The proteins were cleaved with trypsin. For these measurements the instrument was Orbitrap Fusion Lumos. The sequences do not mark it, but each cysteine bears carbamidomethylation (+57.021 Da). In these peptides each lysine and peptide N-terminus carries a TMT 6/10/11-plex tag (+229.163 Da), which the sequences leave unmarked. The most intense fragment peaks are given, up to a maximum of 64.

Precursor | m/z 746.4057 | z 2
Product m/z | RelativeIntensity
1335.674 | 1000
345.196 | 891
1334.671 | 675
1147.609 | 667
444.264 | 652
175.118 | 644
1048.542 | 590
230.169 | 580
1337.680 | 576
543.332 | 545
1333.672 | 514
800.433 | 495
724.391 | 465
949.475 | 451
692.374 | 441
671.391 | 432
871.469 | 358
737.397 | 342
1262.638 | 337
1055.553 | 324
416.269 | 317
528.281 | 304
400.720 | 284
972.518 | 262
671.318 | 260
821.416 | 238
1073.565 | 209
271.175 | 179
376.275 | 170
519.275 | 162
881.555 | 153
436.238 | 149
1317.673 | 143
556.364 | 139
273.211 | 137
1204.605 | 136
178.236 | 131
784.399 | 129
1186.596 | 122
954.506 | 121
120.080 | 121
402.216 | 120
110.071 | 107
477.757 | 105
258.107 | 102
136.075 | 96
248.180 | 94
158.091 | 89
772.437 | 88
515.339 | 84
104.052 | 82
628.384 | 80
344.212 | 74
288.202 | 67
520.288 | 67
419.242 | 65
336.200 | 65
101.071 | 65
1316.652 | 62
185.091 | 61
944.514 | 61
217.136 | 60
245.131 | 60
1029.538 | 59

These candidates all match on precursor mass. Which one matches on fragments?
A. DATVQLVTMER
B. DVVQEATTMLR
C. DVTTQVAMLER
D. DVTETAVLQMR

Option B, DVVQEATTMLR. Ion matches (b and y): 4 for A, 18 for B, 7 for C and 6 for D.

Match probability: 99%
Peak identities: imm(Q) (101.071), imm(M) (104.052), y1-NH3 (158.091), y1 (175.118), internal-ML-CO (217.136), whole tag (230.169), internal-ML (245.131), internal-QE (258.107), y2-NH3 (271.175), y2 (288.202), b1 (345.196), y3-NH3 (402.216), a2 (416.269), y3 (419.242), b2 (444.264), a3 (515.339), y4 (520.288), b3 (543.332), b4 (671.391), y6 (692.374), precursor-H2O++ (737.397), a5 (772.437), b5 (800.433), y7 (821.416), b6 (871.469), y8 (949.475), b7-H2O (954.506), b7 (972.518), y9 (1048.542), b8-H2O (1055.553), b8 (1073.565), y10 (1147.609), b9-H2O (1186.596), b9 (1204.605)